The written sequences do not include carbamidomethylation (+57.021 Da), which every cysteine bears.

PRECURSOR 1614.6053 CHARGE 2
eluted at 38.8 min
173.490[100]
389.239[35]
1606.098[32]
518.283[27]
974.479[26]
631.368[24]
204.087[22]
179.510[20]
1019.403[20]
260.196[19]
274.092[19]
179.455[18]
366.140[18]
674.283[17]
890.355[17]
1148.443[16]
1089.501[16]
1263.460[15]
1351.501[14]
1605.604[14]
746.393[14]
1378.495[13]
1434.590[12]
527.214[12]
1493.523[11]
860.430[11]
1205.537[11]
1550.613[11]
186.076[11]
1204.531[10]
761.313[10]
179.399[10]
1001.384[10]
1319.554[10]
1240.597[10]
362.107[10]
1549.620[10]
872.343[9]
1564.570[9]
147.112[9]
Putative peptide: YTFDFSEEEDDDADDDDDDNNDLEELK 99%
Molecular formula: C132H182N30O65
Mass error: +3.2 ppm
Intensity explained: 66%
Cleavages seen: 23 of 26
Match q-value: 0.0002
Protein match: DNA topoisomerase 2-beta (TOP2B, Q02880)
Position in protein: 1370-1396
Organism: Homo sapiens
Observed mass: 3227.196 Da
Stretches of unproven order: Y1-D4
Fragment assignments:
* 147.112 = y1
* 260.196 = y2
* 389.239 = y3
* 518.283 = y4
* 527.214 = b4
* 631.368 = y5
* 674.283 = b5
* 746.393 = y6
* 761.313 = b6
* 860.430 = y7
* 872.343 = b7-H2O
* 890.355 = b7
* 974.479 = y8
* 1001.384 = b8-H2O
* 1019.403 = b8
* 1089.501 = y9
* 1148.443 = b9
* 1204.531 = y10
* 1205.537 = y10 iso1
* 1263.460 = b10
* 1319.554 = y11
* 1351.501 = y23^2
* 1378.495 = b11
* 1434.590 = y12
* 1493.523 = b12
* 1549.620 = y13
* 1550.613 = y13 iso1
* 1564.570 = b13
* 1605.604 = precursor-H2O^2
* 1606.098 = precursor-NH3^2

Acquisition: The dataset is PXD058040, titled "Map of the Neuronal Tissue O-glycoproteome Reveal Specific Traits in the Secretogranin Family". The specimen is from Homo sapiens. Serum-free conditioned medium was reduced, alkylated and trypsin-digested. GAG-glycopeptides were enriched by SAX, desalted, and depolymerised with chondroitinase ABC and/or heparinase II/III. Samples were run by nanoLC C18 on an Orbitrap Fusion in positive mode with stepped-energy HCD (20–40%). Sample details: strain: SH-SY5Y; material: conditioned culture medium (secretome); genotype: wild type; medium: serum-free RPMI. Cleaved with trypsin. Instrument = Orbitrap Fusion; fragmentation = HCD.